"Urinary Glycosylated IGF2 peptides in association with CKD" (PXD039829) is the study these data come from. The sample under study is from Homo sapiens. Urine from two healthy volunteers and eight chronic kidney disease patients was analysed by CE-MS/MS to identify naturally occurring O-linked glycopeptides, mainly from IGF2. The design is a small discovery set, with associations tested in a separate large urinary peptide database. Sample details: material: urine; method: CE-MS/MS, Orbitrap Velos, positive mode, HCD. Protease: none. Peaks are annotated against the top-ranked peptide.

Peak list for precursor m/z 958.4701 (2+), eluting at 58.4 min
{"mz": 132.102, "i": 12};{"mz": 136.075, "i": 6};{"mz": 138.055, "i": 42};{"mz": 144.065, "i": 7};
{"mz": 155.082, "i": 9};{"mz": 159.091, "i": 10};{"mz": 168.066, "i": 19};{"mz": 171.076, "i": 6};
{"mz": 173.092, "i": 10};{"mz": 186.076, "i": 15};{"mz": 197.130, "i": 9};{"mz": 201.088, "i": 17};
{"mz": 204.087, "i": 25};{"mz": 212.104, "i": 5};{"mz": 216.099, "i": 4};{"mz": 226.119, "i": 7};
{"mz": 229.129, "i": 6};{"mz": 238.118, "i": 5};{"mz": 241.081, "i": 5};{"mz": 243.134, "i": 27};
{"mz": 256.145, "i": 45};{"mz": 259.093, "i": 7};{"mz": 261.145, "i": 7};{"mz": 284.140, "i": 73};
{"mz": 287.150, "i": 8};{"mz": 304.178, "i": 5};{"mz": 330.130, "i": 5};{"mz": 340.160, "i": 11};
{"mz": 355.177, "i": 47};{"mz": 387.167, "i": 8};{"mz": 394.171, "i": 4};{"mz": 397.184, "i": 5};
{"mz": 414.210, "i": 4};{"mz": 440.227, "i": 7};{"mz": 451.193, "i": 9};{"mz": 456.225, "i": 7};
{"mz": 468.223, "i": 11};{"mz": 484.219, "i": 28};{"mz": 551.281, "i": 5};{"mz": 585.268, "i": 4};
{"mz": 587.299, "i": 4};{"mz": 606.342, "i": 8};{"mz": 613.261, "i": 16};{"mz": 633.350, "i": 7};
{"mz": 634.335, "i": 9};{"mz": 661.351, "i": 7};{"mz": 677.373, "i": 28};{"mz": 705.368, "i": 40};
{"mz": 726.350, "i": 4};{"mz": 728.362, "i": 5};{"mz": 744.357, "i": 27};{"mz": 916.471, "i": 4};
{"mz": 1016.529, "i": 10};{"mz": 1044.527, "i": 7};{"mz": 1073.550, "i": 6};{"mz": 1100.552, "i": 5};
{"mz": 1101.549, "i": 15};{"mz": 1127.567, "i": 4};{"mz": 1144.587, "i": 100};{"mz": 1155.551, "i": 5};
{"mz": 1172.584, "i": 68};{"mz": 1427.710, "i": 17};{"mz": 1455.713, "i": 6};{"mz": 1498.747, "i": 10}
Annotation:
m/z 132.102: y1
m/z 261.145: y2
m/z 744.357: y6
m/z 304.178: b2
m/z 634.335: b5
m/z 705.368: b6
m/z 916.471: b9
m/z 1044.527: b10
m/z 1101.549: b11
m/z 551.281: b11++
m/z 1172.584: b12
m/z 1455.713: b14
m/z 728.362: b14++
m/z 243.134: y2-H2O
m/z 726.350: y6-H2O
m/z 287.150: b2-NH3
m/z 1155.551: b12-NH3
m/z 606.342: a5
m/z 677.373: a6
m/z 1016.529: a10
m/z 1073.550: a11
m/z 1144.587: a12
m/z 212.104: internal PGG
m/z 226.119: internal APG
m/z 330.130: internal AEE
m/z 340.160: internal PGGQ
m/z 355.177: internal APW
m/z 387.167: internal WAE
m/z 397.184: internal PGGQG
m/z 468.223: internal PGGQGA
m/z 484.219: internal PWAE
m/z 613.261: internal PWAEE
m/z 159.091: imm W
Ranking:
- FRTQTAPGGQGAPWAEEL | confident
PTMs: none | Calculated mass: 1914.9224 Da | Explained intensity: 58% | Protein: Roundabout homolog 4 (ROBO4, Q8WZ75) | Stretches of unproven order: F1-R2, T3-T5, P7-G9, P13-W14, A15-E16